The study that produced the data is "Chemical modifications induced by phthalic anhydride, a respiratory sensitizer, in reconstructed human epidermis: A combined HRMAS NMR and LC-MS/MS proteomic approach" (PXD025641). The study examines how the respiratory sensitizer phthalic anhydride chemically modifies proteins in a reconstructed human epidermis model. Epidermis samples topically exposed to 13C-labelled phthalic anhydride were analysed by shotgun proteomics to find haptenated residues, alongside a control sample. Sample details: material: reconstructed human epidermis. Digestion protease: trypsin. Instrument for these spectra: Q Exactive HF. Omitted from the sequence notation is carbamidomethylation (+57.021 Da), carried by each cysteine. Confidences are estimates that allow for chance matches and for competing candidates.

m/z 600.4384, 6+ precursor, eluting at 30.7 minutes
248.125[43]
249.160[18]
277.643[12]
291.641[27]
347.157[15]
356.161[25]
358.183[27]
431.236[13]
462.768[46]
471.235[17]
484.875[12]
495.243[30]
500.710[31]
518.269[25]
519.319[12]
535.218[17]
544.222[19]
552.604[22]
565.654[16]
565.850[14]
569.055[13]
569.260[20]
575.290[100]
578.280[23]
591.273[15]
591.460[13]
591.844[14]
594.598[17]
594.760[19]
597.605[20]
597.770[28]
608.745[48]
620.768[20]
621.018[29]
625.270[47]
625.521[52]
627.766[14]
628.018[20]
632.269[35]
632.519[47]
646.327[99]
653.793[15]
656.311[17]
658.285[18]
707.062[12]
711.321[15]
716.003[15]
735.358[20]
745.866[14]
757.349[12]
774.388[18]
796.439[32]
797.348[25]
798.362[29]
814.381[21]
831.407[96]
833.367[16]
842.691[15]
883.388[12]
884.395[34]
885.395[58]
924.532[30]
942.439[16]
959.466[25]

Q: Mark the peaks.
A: 575.290 = y5, 646.327 = y6, 831.407 = y8, 608.745 = b12^2, 248.125 = b5^2, 500.710 = b10^2, 495.243 = b5, 597.770 = prec-NH3^6+i, 291.641 = b6^2, 358.183 = b4, 518.269 = y4, 959.466 = y9, 356.161 = b7^2, 814.381 = y8-NH3, 597.605 = prec-NH3^6, 544.222 = b11^2, 774.388 = y7, 658.285 = b13^2, 535.218 = b11-H2O^2, 471.235 = y9-H2O^2, 942.439 = y9-NH3, 347.157 = b7-H2O^2, 842.691 = b24^3, 711.321 = b7, 716.003 = y20^3, 745.866 = y14^2, 431.236 = y3, 484.875 = b14^3

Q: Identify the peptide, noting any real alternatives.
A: RGSGHSESSDSEVHSWGSHTHSGHIQGQAGSQQR
ID confidence: high, 99%
Could also be: nothing close

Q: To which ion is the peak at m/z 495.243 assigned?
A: m/z 495.243 represents b5, namely the first 5 residues (RGSGH), charge 1+.

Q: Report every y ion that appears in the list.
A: y3, y4, y5, y6, y7, y8, y9, y14 and y20.

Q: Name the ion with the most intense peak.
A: The peak at m/z 575.290 comes from y5, that is, the last 5 residues (GSQQR), charge 1+.

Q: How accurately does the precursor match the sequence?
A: Theoretical m/z 600.4385; mass error -0.2 ppm.